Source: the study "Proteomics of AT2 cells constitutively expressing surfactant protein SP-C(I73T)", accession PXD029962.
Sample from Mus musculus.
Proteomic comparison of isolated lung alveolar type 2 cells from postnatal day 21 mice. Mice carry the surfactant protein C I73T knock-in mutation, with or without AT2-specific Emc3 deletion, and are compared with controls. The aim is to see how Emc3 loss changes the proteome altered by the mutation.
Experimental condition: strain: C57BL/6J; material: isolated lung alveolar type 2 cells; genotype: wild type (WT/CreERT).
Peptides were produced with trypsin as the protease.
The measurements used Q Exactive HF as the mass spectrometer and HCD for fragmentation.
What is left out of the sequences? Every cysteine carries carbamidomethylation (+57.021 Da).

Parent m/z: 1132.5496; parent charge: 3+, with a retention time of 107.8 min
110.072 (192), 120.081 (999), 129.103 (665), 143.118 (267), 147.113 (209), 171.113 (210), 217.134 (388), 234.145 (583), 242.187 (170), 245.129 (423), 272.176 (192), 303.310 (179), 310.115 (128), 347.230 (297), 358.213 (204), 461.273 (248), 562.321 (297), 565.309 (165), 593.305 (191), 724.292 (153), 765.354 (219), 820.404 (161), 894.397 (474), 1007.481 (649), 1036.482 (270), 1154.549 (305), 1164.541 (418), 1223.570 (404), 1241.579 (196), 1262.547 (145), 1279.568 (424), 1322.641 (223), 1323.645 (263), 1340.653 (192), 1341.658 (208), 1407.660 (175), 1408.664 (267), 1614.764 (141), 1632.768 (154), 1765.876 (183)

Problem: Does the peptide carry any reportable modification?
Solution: No modification to report.

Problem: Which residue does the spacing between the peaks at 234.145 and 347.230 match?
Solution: It works out to 113.085, which fits leucine or isoleucine (L/I) (residue mass 113.084).

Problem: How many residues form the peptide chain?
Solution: 32 residues in total.

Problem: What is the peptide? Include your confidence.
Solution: AVIGDHGDEIFSVFGSPFLKDGASEEETNLSK
Reliability: confident

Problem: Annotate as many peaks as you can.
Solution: 120.081 -> Imm-F, 129.103 -> y1-H2O, 1007.481 -> b10, 234.145 -> y2, 894.397 -> b9, 1279.568 -> y12, 245.129 -> int PF, 1164.541 -> y11, 1223.570 -> b12-H2O, 217.134 -> int PF-CO, 1154.549 -> b11, 562.321 -> y5, 347.230 -> y3, 1036.482 -> y9, 1408.664 -> b27-H2O++, 143.118 -> a2, 1323.645 -> b13-H2O iso1, 461.273 -> y4, 1322.641 -> b13-H2O, 765.354 -> b8, 171.113 -> b2, 147.113 -> y1, 1341.658 -> b13 iso1, 358.213 -> int PFL, 1241.579 -> b12, 110.072 -> Imm-H, 1340.653 -> b13, 593.305 -> b6, 1407.660 -> y13, 242.187 -> int LK, 565.309 -> a6, 820.404 -> y7, 1262.547 -> y12-NH3, 310.115 -> int GDH

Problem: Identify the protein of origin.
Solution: Carboxylesterase 1D (Ces1d, Q8VCT4), residues 461 to 492.

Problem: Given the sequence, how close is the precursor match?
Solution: Against the calculated m/z of 1132.5474, the error is +1.9 ppm.